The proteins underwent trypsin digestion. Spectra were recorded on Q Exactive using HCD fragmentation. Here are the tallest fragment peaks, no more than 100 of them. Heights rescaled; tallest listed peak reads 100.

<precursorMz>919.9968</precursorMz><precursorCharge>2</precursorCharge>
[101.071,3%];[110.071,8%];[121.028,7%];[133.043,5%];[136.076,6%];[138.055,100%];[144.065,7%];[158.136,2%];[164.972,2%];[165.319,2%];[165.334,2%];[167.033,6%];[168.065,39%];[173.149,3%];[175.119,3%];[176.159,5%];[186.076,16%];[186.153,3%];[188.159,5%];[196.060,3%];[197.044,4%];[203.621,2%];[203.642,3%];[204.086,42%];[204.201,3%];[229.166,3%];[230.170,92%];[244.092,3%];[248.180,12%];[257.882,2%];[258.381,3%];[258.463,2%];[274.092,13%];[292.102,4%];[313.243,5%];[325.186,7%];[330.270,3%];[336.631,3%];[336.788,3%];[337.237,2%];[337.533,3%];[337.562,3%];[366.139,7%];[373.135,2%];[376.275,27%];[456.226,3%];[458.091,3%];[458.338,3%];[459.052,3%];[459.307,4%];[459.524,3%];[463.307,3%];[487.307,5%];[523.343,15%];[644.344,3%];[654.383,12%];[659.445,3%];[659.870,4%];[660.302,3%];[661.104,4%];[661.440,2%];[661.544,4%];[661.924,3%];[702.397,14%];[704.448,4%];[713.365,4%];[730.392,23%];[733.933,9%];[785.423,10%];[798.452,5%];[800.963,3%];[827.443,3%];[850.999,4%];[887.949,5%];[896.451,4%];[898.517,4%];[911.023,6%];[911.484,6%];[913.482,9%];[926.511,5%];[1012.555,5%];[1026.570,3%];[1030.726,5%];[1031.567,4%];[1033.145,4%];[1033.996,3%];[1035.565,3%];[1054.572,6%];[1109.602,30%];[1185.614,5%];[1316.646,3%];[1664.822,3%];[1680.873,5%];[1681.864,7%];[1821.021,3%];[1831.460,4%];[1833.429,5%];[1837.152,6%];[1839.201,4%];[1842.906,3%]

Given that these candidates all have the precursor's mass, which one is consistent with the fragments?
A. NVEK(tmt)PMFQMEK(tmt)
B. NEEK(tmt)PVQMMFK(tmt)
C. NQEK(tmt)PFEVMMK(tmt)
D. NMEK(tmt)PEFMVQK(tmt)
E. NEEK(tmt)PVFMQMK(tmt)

Candidate B: NEEK(tmt)PVQMMFK(tmt).

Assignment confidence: firm
Peak labels: y(1) (376.275), y(2) (523.343), y(3) (654.383), y(4) (785.423), y(5) (913.482), y(6) (1012.555), y(7) (1109.602), y(8)++ (733.933), y(9)++ (798.452), b(2) (244.092), b(3) (373.135), b(4) (730.392), b(5) (827.443), b(6) (926.511), b(7) (1054.572), b(8) (1185.614), b(9) (1316.646), y(5)-NH3 (896.451), b(4)-NH3 (713.365), a(4) (702.397), a(6) (898.517), a(7) (1026.570), prec-NH3++ (911.484), int. PVQ (325.186), int. PVQM (456.226), imm Q (101.071), tag ion (230.170)